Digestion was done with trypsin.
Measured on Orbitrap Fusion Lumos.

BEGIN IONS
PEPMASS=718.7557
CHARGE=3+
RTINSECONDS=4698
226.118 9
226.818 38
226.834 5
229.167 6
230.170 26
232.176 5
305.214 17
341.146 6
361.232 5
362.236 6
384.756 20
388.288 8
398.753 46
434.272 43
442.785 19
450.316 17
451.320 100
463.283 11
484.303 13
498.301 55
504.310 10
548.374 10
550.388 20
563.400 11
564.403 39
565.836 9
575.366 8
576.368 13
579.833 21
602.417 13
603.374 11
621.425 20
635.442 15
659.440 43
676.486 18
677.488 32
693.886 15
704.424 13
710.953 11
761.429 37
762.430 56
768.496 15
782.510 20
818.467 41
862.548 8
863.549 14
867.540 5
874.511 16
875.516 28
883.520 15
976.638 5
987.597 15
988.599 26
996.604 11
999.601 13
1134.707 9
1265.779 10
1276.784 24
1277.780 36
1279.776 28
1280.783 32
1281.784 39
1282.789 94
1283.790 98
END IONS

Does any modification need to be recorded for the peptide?
Yes, as follows: a TMTpro tag on the N-terminus and a TMTpro tag on K14.

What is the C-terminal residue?
The residue is lysine (K).

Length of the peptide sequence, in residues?
It contains 14 residues.

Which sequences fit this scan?
(+304.21)-IALGHAQYIDFAVK(+304.21)
Posterior probability: 99%

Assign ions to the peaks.
451.320 (y(1)+) | 550.388 (y(2)+) | 621.425 (y(3)+) | 768.496 (y(4)+) | 883.520 (y(5)+) | 996.604 (y(6)+) | 602.417 (b(3)+) | 659.440 (b(4)+) | 398.753 (b(5)++) | 867.540 (b(6)+) | 434.272 (b(6)++) | 498.301 (b(7)++) | 579.833 (b(8)++) | 693.886 (b(10)++) | 305.214 (whole tag)

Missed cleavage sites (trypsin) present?
None.

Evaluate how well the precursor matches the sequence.
-1.9 ppm, based on a calculated m/z of 718.7571.

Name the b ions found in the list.
b3, b4, b5, b6, b7, b8 and b10.

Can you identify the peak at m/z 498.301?
m/z 498.301 is assigned as b(7)++, that is, the first 7 residues (IALGHAQ), charge 2+.